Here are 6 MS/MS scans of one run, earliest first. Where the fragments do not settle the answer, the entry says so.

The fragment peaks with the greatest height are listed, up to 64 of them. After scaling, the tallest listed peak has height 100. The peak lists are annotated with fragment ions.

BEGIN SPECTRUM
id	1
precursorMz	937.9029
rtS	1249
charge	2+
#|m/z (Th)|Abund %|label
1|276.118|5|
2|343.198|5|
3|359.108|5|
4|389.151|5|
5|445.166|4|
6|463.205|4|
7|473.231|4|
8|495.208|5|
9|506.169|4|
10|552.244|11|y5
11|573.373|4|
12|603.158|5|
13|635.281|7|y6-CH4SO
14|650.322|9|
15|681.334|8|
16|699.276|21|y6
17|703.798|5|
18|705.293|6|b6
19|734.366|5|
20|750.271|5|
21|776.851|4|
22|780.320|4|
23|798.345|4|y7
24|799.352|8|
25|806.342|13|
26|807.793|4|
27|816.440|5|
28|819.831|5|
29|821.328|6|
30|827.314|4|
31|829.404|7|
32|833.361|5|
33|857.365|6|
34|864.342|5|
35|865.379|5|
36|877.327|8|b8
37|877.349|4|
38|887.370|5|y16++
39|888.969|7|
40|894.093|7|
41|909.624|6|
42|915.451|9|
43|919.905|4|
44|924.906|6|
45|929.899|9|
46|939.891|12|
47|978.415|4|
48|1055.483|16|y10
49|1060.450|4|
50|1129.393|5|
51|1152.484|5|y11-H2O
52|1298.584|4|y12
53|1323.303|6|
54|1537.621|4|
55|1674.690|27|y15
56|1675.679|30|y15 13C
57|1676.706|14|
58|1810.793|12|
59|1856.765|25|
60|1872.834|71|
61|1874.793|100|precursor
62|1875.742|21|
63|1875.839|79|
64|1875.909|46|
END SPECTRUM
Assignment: TVM(+15.99)NDQDGTVVM(+15.99)C(+57.02)GSTK, probability 0.90
Mods: oxidation on M3, oxidation on M12 and carbamidomethylation on C13
Chemical formula: C72H123N21O31S3
Precursor error: +3.0 ppm
Share of listed intensity explained: 32%

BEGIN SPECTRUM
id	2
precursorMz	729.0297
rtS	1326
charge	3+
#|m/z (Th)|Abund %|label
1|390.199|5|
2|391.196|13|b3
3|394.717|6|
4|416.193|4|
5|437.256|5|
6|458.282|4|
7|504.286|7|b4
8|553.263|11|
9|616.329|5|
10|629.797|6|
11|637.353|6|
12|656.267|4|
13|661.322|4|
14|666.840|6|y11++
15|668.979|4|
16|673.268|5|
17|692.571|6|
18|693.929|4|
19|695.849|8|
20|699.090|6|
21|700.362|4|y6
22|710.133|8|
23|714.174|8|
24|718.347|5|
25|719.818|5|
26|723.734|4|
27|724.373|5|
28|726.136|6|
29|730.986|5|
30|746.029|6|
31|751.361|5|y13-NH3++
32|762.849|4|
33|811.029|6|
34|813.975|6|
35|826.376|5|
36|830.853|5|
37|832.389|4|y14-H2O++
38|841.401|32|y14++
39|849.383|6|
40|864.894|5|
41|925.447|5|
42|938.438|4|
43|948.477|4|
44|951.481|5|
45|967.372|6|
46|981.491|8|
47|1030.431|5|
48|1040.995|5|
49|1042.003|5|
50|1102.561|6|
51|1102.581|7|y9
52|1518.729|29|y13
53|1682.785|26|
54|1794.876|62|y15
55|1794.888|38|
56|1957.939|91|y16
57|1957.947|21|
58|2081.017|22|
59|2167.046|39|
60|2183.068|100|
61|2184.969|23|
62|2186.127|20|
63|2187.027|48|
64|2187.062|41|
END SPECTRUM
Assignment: NLYLYEGTEHKHEAQQPK, probability 0.90
Mods: none
Chemical formula: C97H145N27O31
Precursor error: +3.3 ppm
Share of listed intensity explained: 30%
Organism: Chryseobacterium nematophagum

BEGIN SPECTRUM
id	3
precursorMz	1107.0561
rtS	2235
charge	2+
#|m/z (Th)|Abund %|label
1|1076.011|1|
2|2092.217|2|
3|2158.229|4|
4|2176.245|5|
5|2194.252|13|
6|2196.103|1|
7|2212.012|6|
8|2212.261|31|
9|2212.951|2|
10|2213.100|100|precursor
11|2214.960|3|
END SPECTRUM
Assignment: VVTISGPDGYIYDKDGISGEK, probability 0.60 / something else, probability 0.40

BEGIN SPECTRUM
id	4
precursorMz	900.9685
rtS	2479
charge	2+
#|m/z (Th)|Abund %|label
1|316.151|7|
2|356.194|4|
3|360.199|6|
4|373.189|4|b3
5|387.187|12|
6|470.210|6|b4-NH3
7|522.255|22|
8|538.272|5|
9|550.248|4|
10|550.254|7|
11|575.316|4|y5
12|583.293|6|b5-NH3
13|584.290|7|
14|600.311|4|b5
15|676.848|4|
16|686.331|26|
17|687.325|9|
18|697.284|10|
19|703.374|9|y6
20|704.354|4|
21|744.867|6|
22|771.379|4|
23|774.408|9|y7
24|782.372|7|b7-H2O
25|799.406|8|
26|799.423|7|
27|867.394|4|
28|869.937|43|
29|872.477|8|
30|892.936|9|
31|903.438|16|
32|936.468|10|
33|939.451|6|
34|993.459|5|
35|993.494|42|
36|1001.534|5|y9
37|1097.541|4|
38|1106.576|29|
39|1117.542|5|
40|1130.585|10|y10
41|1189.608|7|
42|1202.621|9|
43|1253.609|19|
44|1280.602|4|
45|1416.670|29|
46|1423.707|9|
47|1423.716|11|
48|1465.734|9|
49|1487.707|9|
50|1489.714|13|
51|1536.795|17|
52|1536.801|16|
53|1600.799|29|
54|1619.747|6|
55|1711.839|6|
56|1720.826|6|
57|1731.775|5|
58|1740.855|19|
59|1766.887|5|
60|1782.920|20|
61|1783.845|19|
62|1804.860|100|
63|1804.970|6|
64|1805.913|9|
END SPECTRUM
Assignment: QMINIAEQVAQNNSIK, probability 0.90
Mods: none
Chemical formula: C75H129N23O26S
Precursor error: +1.4 ppm
Share of listed intensity explained: 8%
Probably co-isolated: SDIAYM(+15.99)LGHLYYANR/2 at m/z 901.93, with 316.15 -> b3; 360.20 -> y3; 387.19 -> b4; 550.25 -> b5; 697.28 -> b6; 799.41 -> y6; 867.39 -> b8; 936.47 -> y7; 1106.58 -> y9; 1253.61 -> y10; 1416.67 -> y11; 1487.71 -> y12; 1600.80 -> y13

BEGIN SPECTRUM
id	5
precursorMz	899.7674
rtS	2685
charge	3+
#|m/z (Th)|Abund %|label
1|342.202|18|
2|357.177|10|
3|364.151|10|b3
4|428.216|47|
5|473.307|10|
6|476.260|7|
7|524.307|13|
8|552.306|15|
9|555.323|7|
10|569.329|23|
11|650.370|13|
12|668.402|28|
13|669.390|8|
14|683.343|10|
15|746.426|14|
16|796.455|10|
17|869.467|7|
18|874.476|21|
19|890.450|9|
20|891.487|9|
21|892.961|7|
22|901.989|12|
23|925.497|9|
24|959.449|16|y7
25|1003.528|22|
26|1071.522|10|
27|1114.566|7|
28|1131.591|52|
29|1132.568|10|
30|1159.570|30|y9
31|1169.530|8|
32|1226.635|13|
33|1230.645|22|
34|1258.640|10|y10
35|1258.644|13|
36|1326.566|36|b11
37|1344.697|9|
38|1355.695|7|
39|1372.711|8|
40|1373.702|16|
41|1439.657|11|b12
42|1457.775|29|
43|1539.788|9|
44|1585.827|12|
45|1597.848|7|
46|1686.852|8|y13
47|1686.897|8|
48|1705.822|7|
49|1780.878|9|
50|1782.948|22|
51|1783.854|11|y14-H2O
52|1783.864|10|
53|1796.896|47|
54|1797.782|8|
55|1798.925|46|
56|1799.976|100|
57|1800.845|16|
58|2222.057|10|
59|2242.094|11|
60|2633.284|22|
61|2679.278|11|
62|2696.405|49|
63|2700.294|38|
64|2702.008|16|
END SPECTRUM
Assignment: SEFLSM(+15.99)KGDWEIVSIDYDKQYK, probability 0.90
Mods: oxidation on M6
Chemical formula: C122H181N27O40S
Precursor error: +4.6 ppm
Share of listed intensity explained: 12%
Organism: Chryseobacterium nematophagum
Probably co-isolated: LVELNVQEQC(+57.02)INVIK/2 at m/z 899.99, with 342.20 -> b3; 473.31 -> y4; 569.33 -> b5; 668.40 -> b6; 746.43 -> y6; 796.46 -> b7; 925.50 -> b8; 1003.53 -> y8; 1131.59 -> y9; 1344.70 -> y11; 1457.78 -> y12; 1539.79 -> b13

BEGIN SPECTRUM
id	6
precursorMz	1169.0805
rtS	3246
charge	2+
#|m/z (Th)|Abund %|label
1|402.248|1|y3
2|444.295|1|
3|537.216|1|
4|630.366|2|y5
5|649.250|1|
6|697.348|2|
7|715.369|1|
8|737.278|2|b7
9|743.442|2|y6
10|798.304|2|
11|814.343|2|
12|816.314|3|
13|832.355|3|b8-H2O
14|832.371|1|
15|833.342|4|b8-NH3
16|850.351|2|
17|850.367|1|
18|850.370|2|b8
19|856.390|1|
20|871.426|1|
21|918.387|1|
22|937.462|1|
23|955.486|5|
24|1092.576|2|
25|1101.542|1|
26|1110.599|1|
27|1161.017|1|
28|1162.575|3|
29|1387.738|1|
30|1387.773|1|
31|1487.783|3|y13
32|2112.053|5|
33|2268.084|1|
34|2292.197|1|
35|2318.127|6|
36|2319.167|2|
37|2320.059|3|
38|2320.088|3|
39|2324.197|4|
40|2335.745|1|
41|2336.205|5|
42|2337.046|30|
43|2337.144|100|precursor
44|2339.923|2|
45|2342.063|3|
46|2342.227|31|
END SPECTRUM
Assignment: NSGNYNSIPGQDSFIILDNIR, probability 0.90
Mods: none
Chemical formula: C101H157N29O35
Precursor error: +2.9 ppm
Share of listed intensity explained: 47%

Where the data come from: The sample is from Chryseobacterium nematophagum. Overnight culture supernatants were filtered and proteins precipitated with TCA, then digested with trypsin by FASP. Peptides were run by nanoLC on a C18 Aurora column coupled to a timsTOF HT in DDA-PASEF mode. Recorded for this sample: material: culture supernatant (secreted proteins); time: overnight culture; extract: TCA precipitation. Proteolysis was carried out with trypsin. Recorded on timsTOF HT.